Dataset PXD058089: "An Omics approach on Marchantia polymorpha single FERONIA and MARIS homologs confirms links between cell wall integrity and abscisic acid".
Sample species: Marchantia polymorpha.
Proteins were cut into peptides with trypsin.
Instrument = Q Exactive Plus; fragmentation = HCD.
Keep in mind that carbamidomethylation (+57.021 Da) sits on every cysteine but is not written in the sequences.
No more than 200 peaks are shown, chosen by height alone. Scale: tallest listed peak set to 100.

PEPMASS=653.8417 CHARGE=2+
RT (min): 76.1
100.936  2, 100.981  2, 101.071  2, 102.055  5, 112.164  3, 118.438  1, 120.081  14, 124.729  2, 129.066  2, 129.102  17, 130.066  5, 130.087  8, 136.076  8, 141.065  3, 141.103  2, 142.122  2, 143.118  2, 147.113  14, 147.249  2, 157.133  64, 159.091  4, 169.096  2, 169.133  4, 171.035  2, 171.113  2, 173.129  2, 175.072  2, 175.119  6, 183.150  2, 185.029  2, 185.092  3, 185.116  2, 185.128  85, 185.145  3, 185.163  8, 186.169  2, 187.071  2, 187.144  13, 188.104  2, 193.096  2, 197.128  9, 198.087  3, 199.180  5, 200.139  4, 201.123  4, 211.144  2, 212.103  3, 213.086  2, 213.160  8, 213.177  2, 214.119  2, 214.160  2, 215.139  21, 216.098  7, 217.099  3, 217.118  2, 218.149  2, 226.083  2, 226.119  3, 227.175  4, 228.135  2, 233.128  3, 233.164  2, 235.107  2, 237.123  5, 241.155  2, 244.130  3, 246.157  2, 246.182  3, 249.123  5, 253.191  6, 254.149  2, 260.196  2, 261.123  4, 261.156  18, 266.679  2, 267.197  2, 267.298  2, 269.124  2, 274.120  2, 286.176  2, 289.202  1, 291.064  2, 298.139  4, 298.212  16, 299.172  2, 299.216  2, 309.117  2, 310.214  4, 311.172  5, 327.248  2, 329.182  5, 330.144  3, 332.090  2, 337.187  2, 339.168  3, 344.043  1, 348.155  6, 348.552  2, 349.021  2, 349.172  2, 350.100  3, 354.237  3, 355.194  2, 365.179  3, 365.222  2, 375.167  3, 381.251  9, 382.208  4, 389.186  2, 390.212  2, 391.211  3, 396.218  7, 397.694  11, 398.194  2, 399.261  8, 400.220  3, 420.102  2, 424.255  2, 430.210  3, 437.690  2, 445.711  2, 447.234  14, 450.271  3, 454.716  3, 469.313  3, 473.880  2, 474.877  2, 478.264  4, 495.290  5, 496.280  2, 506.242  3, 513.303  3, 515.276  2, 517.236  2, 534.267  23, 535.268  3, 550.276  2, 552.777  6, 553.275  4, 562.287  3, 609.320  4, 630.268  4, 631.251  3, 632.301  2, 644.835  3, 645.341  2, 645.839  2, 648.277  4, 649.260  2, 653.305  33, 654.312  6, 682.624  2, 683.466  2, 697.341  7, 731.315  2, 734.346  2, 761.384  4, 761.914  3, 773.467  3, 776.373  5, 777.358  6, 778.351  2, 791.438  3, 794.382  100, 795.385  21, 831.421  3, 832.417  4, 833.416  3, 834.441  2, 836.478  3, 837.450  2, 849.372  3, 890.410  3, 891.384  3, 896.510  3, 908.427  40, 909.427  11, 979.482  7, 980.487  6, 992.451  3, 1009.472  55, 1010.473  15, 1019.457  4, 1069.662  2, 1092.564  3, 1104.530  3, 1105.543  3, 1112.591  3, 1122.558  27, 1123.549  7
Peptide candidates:
1. ALLTNPYSWNK (confident, 99%)
PTMs: none; Molecular formula: C61H91N15O17; Theoretical neutral mass: 1305.6717 Da; Precursor error: -2.2 ppm; Matched intensity: 65%; Cleavages seen: 9 of 10; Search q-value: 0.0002
Annotation: y1-H2O = 129.102; y1-NH3 = 130.087; Imm-Y = 136.076; y1 = 147.113; a2 = 157.133; Imm-W = 159.091; b2 = 185.128; int LT-CO = 187.144; int TN-CO = 188.104; int LT-H2O = 197.128; int TN-H2O = 198.087; int LL-CO = 199.180; int NP = 212.103; int LT = 215.139; int TN = 216.098; int TN 13C = 217.099; int LL = 227.175; int PY-CO = 233.128; y2-NH3 = 244.130; int PY = 261.123; y2 = 261.156; int SW = 274.120; b3 = 298.212; b3 13C = 299.216; int LTN-H2O = 311.172; int LTN = 329.182; int PYS-H2O = 330.144; int PYS = 348.155; y5++ = 349.172; int NPY = 375.167; b4-H2O = 381.251; y6-NH3++ = 389.186; y6++ = 397.694; y6++ 13C = 398.194; b4 = 399.261; y3-NH3 = 430.210; y7-H2O++ = 445.711; y3 = 447.234; y7++ = 454.716; b5-H2O = 495.290; b5-NH3 = 496.280; b5 = 513.303; y4-NH3 = 517.236; y4 = 534.267; y4 13C = 535.268; y9-H2O++ = 552.777; y9-H2O++ 13C = 553.275; y10-H2O++ = 609.320; parent-H2O++ = 644.835; parent-H2O++ 13C = 645.341; parent-H2O++ 13C2 = 645.839; int PYSWN = 648.277; y6-H2O = 776.373; y6-NH3 = 777.358; y6 = 794.382; y6 13C = 795.385; y7-H2O = 890.410; y7 = 908.427; y7 13C = 909.427; y8-NH3 = 992.451; y8 = 1009.472; y8 13C = 1010.473; y9 = 1122.558